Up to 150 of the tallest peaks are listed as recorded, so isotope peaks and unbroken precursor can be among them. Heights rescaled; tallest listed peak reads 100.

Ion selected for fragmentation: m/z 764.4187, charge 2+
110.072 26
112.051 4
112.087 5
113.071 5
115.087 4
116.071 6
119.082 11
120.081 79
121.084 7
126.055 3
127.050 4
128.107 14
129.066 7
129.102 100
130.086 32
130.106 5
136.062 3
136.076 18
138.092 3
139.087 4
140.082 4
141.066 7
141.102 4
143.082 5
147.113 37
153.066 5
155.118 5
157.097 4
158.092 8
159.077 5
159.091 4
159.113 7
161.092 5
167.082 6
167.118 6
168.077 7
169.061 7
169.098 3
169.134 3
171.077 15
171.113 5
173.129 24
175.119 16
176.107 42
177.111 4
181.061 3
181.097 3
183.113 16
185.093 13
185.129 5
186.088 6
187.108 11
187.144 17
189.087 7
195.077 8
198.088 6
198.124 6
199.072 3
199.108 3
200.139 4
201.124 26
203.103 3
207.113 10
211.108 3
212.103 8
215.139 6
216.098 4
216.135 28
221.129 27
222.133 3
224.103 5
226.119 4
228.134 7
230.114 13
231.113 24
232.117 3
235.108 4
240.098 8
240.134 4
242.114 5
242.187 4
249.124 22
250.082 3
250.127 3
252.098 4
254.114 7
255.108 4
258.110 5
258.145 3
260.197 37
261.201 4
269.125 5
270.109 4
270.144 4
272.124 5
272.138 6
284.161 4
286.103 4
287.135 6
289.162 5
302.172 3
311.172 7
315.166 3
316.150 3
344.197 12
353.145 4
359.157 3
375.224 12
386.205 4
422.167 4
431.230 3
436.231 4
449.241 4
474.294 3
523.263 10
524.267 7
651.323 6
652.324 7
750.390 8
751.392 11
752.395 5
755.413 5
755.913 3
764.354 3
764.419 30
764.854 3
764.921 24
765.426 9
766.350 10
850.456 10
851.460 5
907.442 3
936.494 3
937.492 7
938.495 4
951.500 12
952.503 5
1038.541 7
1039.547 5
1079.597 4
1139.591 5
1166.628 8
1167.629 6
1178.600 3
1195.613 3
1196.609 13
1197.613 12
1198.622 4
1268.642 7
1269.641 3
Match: FTISKTSSTTVDLK [confident]
Cleavages seen: 9 of 13 | Observed mass: 1526.823 Da | Residues the ladder does not order: F1-T2, S7-T10
Peak labels:
147.113 → y1
260.197 → y2
375.224 → y3
474.294 → y4
850.456 → y8
951.500 → y9
1079.597 → y10
1166.628 → y11
249.124 → b2
449.241 → b4
1268.642 → b12
129.102 → y1-18
130.086 → y1-17
242.187 → y2-18
231.113 → b2-18
344.197 → b3-18
431.230 → b4-18
221.129 → a2
755.413 → precursor-18(2+)
764.419 → precursor(2+)
284.161 → int TIS-18
302.172 → int TIS
316.150 → int TVD
120.081 → imm(F)
121.084 → imm(F)+i
130.106 → y1-18+i
222.133 → a2+i
232.117 → b2-18+i
250.127 → b2+i
261.201 → y2+i
755.913 → precursor-18(2+)+i
764.921 → precursor(2+)+i
765.426 → precursor(2+)+2i
851.460 → y8+i
952.503 → y9+i
1167.629 → y11+i
1269.641 → b12+i

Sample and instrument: The sample analysed here came from Oryctolagus sp. 'Rabbit_OD'. Sample details: material: purified SUMO-remnant antibody; dose: 1 µg antibody; extract: AspN digest. Note that fragmentation was by HCD.